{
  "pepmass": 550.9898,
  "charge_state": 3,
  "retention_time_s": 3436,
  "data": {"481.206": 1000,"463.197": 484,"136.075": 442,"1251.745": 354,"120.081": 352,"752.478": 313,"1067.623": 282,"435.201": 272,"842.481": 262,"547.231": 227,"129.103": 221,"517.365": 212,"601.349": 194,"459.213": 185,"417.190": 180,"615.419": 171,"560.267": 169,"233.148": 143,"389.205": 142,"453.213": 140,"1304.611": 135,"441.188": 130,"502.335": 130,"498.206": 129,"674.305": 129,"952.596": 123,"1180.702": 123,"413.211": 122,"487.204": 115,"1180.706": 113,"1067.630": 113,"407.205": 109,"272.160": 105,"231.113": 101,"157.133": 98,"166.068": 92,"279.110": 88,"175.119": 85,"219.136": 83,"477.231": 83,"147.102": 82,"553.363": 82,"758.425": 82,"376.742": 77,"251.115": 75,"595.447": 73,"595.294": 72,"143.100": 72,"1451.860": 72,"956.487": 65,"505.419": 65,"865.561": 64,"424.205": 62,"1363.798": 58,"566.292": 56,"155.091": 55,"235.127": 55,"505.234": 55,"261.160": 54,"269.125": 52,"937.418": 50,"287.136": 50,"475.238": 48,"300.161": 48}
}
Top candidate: AQSIALDSIHILLTR, probability 99%
Modifications: none
Monoisotopic mass: 1649.9465 Da
Mass error: +0.7 ppm
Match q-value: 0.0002
Peak labels: 175.119: y_1, 269.125: b_3-H2O, 287.136: b_3, 376.742: y_6^2, 502.335: y_4, 615.419: y_5, 752.478: y_6, 865.561: y_7, 952.596: y_8, 1067.623: y_9, 1180.706: y_10, 1251.745: y_11, 1451.860: y_13

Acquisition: The proteins were cleaved with trypsin.